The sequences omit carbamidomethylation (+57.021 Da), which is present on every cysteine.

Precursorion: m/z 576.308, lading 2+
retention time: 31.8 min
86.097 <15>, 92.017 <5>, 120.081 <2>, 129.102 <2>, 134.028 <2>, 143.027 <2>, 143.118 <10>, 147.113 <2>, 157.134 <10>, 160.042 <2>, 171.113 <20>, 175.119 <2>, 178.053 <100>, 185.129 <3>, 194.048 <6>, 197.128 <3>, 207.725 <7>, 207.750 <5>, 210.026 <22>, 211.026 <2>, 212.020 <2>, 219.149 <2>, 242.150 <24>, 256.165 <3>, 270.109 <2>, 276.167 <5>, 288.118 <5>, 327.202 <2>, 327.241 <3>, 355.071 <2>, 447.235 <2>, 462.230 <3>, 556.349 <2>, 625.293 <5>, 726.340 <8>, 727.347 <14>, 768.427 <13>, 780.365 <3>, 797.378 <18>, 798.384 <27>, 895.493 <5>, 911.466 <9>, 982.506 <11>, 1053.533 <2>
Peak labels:
y(1) 175.119
y(2) 276.167
y(4) 462.230
y(5) 625.293
y(6) 726.340
y(7) 797.378
b(2) 171.113
b(3) 242.150
a(2) 143.118
int AAI 256.165
int GET-18 270.109
int GET 288.118
int AAIA 327.202
imm(L/I) 86.097
Rank 1: VAAIATYGETR - 99%
Source protein: 4-hydroxyphenylpyruvate dioxygenase (RAM_41590, A0A9R0UDE8)
Precursor neutral mass: 1150.601 Da

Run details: Organism(s): Amycolatopsis mediterranei S699. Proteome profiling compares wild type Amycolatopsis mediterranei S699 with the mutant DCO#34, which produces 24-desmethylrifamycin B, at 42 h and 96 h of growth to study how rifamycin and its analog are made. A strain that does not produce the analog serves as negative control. Peptides were produced with trypsin as the protease. Spectrometer: Q Exactive.